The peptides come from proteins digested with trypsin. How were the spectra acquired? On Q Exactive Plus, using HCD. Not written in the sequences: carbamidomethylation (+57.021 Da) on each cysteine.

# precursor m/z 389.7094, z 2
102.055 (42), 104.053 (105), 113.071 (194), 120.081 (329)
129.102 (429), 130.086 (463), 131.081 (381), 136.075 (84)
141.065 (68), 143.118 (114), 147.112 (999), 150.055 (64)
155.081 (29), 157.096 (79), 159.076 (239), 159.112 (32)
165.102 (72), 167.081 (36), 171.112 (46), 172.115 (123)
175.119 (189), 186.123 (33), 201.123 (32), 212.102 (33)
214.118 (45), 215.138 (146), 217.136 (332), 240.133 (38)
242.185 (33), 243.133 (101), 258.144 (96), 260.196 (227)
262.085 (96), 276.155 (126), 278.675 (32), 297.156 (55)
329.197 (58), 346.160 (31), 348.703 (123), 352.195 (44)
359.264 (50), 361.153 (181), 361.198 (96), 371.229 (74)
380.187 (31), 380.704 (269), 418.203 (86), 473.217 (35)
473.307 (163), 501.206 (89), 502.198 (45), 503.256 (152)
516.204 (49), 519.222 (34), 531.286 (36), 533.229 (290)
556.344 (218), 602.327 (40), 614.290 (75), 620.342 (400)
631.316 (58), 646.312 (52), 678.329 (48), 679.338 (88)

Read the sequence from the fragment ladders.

At charge 2+, a precursor m/z of 389.7094 gives a neutral mass of 777.404 Da.

y ladder, starting at 19.018 for water plus a proton, read from the C-terminus:
y1 147.112: +128.094 = K
y2 260.196: +113.084 = L/I
y3 359.264: +99.068 = V
y4 473.307: +114.043 = N
y5 620.342: +147.035 = M(+15.99)
End of the y ladder to MH+: 158.07 = tentatively A + S, or G + T, order unknown

The b ladder begins at 1.007 (a proton) and is read from the N-terminus:
b2 159.076: +158.069 = tentatively A + S, or G + T, order unknown
b 519.222: +360.146 = an unresolved gap
From: last b ion; to: whole peptide (MH+ - H2O); difference: 241.18 = tentatively K + L/I, order unknown

What the steps support is <158.069>M(+15.99)NVLK; they leave the rest open. L = Leu or Ile.

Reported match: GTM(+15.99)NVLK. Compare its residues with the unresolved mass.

- GT: calculated 158.069, observed 158.069
Peptide mass: 777.405 Da (calculated).

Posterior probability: 0.99
Ions assigned: 147.112 -> y1 | 260.196 -> y2 | 359.264 -> y3 | 473.307 -> y4 | 620.342 -> y5 | 361.198 -> y6^2+ | 159.076 -> b2 | 519.222 -> b5 | 129.102 -> y1-H2O | 130.086 -> y1-NH3 | 242.185 -> y2-H2O | 556.344 -> y5-CH4SO | 329.197 -> y6-CH4SO^2+ | 352.195 -> y6-H2O^2+ | 141.065 -> b2-H2O | 501.206 -> b5-H2O | 502.198 -> b5-NH3 | 614.290 -> b6-H2O | 131.081 -> a2 | 380.704 -> precursor-H2O^2+ | 186.123 -> NV-CO internal | 214.118 -> NV internal | 262.085 -> M(+15.99)N internal | 361.153 -> M(+15.99)NV internal | 104.053 -> immonium M